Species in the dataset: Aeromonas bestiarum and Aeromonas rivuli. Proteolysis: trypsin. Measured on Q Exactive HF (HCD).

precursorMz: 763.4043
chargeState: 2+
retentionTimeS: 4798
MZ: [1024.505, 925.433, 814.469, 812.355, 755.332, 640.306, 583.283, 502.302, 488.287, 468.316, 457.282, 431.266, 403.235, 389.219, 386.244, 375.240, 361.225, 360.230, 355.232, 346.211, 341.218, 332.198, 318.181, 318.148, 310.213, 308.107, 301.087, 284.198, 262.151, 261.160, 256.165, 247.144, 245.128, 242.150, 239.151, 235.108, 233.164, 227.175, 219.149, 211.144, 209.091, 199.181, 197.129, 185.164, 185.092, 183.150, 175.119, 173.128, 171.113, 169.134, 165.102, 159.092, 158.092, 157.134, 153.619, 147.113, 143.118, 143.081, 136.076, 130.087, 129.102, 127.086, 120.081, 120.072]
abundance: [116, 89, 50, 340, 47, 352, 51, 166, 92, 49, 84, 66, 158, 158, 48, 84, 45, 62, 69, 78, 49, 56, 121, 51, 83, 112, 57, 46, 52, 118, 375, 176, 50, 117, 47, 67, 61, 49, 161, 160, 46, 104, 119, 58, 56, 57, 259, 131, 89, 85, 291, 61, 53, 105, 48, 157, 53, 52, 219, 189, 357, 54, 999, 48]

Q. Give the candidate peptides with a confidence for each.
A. AAIFVVLGN[Deamidated]GSSFSR [firm]

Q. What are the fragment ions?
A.
120.081	immonium F
256.165	b3
640.306	y6
812.355	y8
175.119	y1
502.302	b5
403.235	b4
1024.505	y10
925.433	y9
375.240	a4
346.211	int(FVV)
431.266	int(AIFV)
360.230	int(IFV)
332.198	int(AIF)
158.092	y1-NH3
143.081	b2
262.151	y2
583.283	y5
245.128	y2-NH3
755.332	y7